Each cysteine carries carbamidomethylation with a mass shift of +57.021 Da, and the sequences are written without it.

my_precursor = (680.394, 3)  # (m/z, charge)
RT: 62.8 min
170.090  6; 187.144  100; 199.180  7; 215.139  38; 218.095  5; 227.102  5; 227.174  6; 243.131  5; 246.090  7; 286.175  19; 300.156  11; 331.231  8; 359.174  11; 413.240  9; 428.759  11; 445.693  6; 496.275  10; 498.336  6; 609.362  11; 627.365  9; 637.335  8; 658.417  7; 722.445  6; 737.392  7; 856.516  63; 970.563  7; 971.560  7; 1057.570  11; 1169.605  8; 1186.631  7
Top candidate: TIALDILLESNPTDLVLAK - confident
Modifications: none; Molecular formula: C92H159N21O30; Intensity explained: 85%; Bonds covered: 9 of 18; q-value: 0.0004; Taxon: Nezara viridula; Measured neutral mass: 2038.160 Da; Order taken from the database: T1-I2, L4-I6, P12-T13, D14-V16, L17-K19
Explained peaks:
m/z 187.144: a2
m/z 199.180: int(IL-CO)
m/z 215.139: b2
m/z 227.174: int(IL)
m/z 243.131: int(LE)
m/z 286.175: b3
m/z 300.156: int(ALD)
m/z 331.231: y3
m/z 413.240: int(IALD)
m/z 428.759: y8++
m/z 496.275: b5-H2O
m/z 609.362: b6-H2O
m/z 627.365: b6
m/z 658.417: y6
m/z 722.445: b7-H2O
m/z 856.516: y8
m/z 970.563: y9
m/z 971.560: y9 isotope
m/z 1057.570: y10
m/z 1169.605: y11-NH3
m/z 1186.631: y11

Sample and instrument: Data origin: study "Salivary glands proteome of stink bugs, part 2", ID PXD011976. Sample species: Nezara viridula. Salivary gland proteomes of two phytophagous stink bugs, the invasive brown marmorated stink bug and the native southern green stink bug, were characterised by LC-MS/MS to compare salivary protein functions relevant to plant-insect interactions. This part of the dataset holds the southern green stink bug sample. Digested with trypsin. Which instrument? Q Exactive Plus.